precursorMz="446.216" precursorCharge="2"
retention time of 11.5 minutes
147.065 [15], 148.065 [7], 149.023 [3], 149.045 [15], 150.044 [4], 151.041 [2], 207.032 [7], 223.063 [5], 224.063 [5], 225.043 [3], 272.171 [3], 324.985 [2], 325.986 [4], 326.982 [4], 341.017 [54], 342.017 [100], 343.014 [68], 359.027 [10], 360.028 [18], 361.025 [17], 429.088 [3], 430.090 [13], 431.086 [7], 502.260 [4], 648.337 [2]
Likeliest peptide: M(ox)EITEPR
Assignment confidence: 90%
Monoisotopic mass: 890.4168 Da; Cleavages seen: 2 of 6; Protein: Exu regulon transcriptional regulator (exuR, P0ACL3); Taxon: Escherichia coli; Observed mass: 890.417 Da; Order not shown by the fragments: M1-I3, T4-E5, P6-R7
Assigned peaks:
147.065 [15] (?), 148.065 [7] (?), 149.023 [3] (?), 149.045 [15] (?), 150.044 [4] (?), 151.041 [2] (?), 207.032 [7] (?), 223.063 [5] (?), 224.063 [5] (?), 225.043 [3] (?), 272.171 [3] (y2), 324.985 [2] (?), 325.986 [4] (?), 326.982 [4] (?), 341.017 [54] (?), 342.017 [100] (?), 343.014 [68] (?), 359.027 [10] (?), 360.028 [18] (?), 361.025 [17] (?), 429.088 [3] (?), 430.090 [13] (?), 431.086 [7] (?), 502.260 [4] (y4), 648.337 [2] (?)

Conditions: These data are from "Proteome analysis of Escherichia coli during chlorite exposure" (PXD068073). The analysed material came from Escherichia coli. Peptides were generated by digestion with trypsin. Instrument: Orbitrap Astral.